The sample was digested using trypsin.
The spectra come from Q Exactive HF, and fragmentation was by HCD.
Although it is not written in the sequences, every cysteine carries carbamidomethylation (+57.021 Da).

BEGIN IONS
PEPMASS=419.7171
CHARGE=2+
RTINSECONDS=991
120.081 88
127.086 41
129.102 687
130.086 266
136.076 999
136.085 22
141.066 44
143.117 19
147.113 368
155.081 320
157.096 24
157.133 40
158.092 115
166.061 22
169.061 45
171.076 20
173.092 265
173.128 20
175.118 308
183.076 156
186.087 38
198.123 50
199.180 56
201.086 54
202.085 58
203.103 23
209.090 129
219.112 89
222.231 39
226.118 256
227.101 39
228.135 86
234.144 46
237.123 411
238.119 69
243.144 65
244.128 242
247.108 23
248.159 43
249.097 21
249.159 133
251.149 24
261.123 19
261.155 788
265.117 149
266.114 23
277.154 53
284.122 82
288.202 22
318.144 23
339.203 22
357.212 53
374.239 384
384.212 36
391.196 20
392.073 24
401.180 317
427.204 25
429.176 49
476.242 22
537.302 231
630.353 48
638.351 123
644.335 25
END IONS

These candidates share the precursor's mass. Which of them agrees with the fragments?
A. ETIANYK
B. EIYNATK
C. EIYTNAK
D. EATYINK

Option D.

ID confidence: high
Assignments: 129.102 = y(1)-H2O | 130.086 = y(1)-NH3 | 136.076 = imm Y | 147.113 = y(1) | 173.092 = a(2) | 183.076 = b(2)-H2O | 201.086 = b(2) | 228.135 = internal IN | 237.123 = internal TY-CO | 243.144 = y(2)-H2O | 244.128 = y(2)-NH3 | 247.108 = internal TY-H2O | 249.159 = internal YI-CO | 261.155 = y(2) | 265.117 = internal TY | 277.154 = internal YI | 284.122 = b(3)-H2O | 357.212 = y(3)-NH3 | 374.239 = y(3) | 391.196 = internal YIN | 537.302 = y(4) | 638.351 = y(5)